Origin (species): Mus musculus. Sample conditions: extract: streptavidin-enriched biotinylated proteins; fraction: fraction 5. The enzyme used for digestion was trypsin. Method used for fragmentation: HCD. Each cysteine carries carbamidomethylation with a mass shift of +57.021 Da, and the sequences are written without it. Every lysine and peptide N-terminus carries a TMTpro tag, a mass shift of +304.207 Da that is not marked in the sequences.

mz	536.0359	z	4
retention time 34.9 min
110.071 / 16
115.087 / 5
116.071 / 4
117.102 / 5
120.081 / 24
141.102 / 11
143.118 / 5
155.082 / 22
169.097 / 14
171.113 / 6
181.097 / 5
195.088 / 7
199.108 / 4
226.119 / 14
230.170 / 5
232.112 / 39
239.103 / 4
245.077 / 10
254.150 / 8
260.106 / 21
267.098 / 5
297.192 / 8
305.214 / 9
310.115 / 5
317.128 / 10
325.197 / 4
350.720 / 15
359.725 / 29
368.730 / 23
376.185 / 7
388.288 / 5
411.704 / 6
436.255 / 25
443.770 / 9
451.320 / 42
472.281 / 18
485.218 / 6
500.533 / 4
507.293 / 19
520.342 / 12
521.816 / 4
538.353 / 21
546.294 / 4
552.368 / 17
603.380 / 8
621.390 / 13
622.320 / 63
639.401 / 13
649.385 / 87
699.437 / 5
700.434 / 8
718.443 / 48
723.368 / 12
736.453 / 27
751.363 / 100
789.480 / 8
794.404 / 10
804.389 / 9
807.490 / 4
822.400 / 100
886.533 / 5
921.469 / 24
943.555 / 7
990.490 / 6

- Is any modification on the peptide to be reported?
  Negative.

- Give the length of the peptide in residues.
  A total of 15 residues.

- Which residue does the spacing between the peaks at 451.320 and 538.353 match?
  Delta = 87.033; match: serine (S) (residue mass 87.032).

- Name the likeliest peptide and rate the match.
  MADEAVCVGPAPTSK
Match confidence: 0.99

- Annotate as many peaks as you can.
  {"451.32": "y1 +K", "538.35": "y2 +S", "639.40": "y3 +T", "736.45": "y4 +P", "368.73": "y4^2", "807.49": "y5 +A", "436.26": "b1 +M", "507.29": "b2 +A", "622.32": "b3 +D", "751.36": "b4 +E", "822.40": "b5 +A", "921.47": "b6 +V", "520.34": "y2-H2O", "621.39": "y3-H2O", "718.44": "y4-H2O", "359.73": "y4-H2O^2", "789.48": "y5-H2O", "886.53": "y6-H2O", "443.77": "y6-H2O^2", "943.56": "y7-H2O", "472.28": "y7-H2O^2", "521.82": "y8-H2O^2", "804.39": "b5-H2O", "723.37": "a4", "794.40": "a5", "141.10": "int(PA-CO)", "143.12": "int(AV-CO)", "155.08": "int(GP)", "169.10": "int(PA)", "171.11": "int(AV)", "181.10": "int(PT-H2O)", "199.11": "int(PT)", "226.12": "int(GPA)", "232.11": "int(VC-CO)", "245.08": "int(DE)", "254.15": "int(VGP)", "260.11": "int(VC)", "317.13": "int(CVG)", "305.21": "intact tag"}

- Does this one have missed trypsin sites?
  None present.